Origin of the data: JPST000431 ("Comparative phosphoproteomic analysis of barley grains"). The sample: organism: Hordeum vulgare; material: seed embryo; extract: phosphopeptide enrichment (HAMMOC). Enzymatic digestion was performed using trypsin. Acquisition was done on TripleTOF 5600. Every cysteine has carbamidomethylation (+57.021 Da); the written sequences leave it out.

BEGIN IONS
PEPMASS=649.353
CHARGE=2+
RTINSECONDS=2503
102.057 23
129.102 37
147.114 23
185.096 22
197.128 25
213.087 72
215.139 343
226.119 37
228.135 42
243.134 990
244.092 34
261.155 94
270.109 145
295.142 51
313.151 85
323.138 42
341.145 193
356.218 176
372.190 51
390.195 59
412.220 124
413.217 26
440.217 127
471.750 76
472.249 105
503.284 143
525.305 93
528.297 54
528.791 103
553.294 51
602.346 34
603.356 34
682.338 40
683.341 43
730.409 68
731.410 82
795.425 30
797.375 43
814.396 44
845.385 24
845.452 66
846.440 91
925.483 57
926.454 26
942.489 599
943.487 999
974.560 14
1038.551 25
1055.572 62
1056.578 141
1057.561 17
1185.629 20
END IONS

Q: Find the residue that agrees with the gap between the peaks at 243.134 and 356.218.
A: The gap equals 113.084 and corresponds to leucine or isoleucine (L/I), which has a residue mass of 113.084.

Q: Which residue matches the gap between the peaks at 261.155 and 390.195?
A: Between the peaks lies a gap of 129.040, matching glutamate (E), for which the residue mass is 129.043.

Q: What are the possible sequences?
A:
1. LEIPDGAVLENK, good, 85%
2. LEIPDGAVIENK, speculative, 10%
Leucine and isoleucine cannot be told apart here.

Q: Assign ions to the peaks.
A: [(243.134, "b2"), (942.489, "y9"), (215.139, "a2"), (341.145, "internal-PDGA"), (356.218, "b3"), (270.109, "internal-PDG"), (503.284, "y4"), (440.217, "internal-PDGAV"), (261.155, "y2"), (471.750, "y9++"), (213.087, "internal-PD"), (730.409, "y7"), (1055.572, "y10"), (390.195, "y3"), (528.297, "y10++"), (372.190, "y3-H2O"), (553.294, "internal-PDGAVL"), (228.135, "internal-GAV"), (129.102, "y1-H2O"), (244.092, "internal-EN"), (602.346, "y5"), (795.425, "b8"), (1038.551, "y10-NH3"), (147.114, "y1")]

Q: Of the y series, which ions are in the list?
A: y1, y2, y3, y4, y5, y7, y9 and y10.

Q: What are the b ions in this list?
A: b2, b3 and b8.